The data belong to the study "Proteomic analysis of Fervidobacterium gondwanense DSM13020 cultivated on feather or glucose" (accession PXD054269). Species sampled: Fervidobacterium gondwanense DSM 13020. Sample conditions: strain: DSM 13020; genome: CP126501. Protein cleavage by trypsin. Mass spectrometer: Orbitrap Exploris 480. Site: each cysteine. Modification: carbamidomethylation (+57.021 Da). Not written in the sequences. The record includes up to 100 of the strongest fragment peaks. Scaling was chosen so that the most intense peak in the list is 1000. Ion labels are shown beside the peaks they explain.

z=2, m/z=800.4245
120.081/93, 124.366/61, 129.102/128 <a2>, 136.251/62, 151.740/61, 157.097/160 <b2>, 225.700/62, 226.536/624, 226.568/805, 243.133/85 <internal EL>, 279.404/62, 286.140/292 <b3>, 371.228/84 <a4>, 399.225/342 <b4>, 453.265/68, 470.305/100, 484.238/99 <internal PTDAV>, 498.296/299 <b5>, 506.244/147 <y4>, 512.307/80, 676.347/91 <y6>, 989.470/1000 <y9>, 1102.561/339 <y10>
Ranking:
* GVELVIPTDAVCAQK | 0.99
Calculated mass: 1598.8338 Da; Share of listed intensity explained: 60%; Bond coverage: 7 of 14; Protein's organism: Fervidobacterium gondwanense